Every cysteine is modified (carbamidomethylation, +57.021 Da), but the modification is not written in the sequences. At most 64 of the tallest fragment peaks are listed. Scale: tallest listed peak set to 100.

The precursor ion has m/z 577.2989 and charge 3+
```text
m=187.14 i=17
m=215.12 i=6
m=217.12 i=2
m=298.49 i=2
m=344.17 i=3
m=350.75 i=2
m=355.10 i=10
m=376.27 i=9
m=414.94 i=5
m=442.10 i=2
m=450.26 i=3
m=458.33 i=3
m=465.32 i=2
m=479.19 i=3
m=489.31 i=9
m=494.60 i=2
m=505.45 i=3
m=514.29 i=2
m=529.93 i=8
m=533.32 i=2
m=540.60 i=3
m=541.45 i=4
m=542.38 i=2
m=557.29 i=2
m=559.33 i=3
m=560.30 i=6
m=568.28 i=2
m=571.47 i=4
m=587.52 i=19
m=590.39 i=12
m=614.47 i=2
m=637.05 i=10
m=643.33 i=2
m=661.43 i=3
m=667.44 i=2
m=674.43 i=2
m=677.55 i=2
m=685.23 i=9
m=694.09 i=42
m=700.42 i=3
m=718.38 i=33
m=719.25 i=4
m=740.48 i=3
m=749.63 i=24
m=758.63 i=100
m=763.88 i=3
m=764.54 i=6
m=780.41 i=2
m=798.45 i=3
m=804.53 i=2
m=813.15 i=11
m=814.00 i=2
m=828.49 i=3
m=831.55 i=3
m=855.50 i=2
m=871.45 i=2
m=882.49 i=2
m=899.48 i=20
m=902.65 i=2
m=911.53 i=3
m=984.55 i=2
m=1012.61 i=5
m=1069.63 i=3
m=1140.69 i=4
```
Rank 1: DVENVDRAIGATLSNR
Certainty: 99%
Modifications: none
Chemical formula: C70H120N24O27
Calculated mass: 1728.8755 Da
Backbone bonds with an ion: 12 of 15
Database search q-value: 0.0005
Precursor neutral mass: 1728.875 Da
Interpreted peaks:
a2 187.14
b2 215.12
b3 344.17
y3 376.27
b7(2+) 414.94
b8(2+) 450.26
b4 458.33
y4 489.31
y10(2+) 529.93
b5 557.29
y11(2+) 587.52
y5 590.39
y12(2+) 637.05
y6 661.43
y13-H2O(2+) or y13-NH3(2+) 685.23
y13(2+) 694.09
y7-H2O 700.42
y7 718.38
y7 isotope 719.25
y14-H2O(2+) 749.63
y14(2+) 758.63
b7 828.49
y8 831.55
b8 899.48
y9 902.65
b9 1012.61
b10 1069.63
b11 1140.69

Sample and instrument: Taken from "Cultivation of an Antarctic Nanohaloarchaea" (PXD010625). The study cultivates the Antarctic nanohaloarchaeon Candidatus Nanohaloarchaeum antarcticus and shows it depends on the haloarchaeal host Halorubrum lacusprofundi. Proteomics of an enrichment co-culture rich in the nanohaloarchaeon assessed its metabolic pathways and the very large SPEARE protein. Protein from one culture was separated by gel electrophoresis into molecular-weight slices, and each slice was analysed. Conditions of this sample: run type: fraction series; organism: Candidatus Nanohaloarchaeum antarcticus with Halorubrum lacusprofundi (enrichment co-culture); material: cells (whole cell protein extract); extract: SDS-PAGE gel slice, in-gel trypsin digest; fraction: gel slice 175-315 kDa. The proteins underwent trypsin digestion. Tandem mass spectra were obtained on Orbitrap Fusion Lumos. Fragments were measured at unit resolution, so match them within 0.5 m/z.